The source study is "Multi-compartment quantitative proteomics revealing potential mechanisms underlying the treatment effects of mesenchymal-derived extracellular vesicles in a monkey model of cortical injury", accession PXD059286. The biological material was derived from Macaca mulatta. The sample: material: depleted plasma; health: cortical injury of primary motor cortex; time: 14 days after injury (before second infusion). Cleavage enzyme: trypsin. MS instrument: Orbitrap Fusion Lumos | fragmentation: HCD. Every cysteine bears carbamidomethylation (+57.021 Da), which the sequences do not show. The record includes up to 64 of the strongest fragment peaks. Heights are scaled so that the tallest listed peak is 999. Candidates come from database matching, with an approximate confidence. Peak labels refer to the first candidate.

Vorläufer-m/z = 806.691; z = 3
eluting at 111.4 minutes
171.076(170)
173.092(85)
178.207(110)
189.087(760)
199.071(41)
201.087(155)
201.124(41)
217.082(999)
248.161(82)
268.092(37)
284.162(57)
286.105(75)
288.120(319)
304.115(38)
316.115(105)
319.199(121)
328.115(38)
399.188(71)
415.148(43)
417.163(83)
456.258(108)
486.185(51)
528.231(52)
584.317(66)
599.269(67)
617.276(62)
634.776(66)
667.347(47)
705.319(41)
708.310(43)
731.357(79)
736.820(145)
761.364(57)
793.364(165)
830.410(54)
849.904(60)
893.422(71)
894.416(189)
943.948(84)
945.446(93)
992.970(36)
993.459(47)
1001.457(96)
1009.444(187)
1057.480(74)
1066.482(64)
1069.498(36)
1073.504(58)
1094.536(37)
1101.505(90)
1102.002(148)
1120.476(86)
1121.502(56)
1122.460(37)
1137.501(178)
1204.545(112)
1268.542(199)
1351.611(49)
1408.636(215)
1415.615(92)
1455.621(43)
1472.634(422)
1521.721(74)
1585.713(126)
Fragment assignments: 248.161 y2, 319.199 y3, 456.258 y4, 584.317 y5, 731.357 y6, 894.416 y7, 1009.444 y8, 1137.501 y9, 1268.542 y10, 634.776 y10^2, 1415.615 y11, 708.310 y11^2, 1472.634 y12, 736.820 y12^2, 1585.713 y13, 793.364 y13^2, 849.904 y14^2, 893.422 y15^2, 943.948 y16^2, 1001.457 y17^2, 1101.505 y19^2, 217.082 b2, 288.120 b3, 417.163 b4, 945.446 y8-64, 1073.504 y9-64, 1120.476 y9-17, 1204.545 y10-64, 1351.611 y11-64, 1408.636 y12-64, 1521.721 y13-64, 761.364 y13-64^2, 1069.498 y19-64^2, 199.071 b2-18, 189.087 a2, 173.092 int. AT, 201.087 int. EA, 201.124 int. SL, 286.105 int. DTS-18, 304.115 int. DTS, 316.115 int. AED, 1102.002 y19^2 iso1
Candidates:
#1 SEAEDTSLLGFMQDYM[Oxidation]QHATK (0.99)
Share of listed intensity explained: 83%
Order taken from the database: S1-E2, T20-K21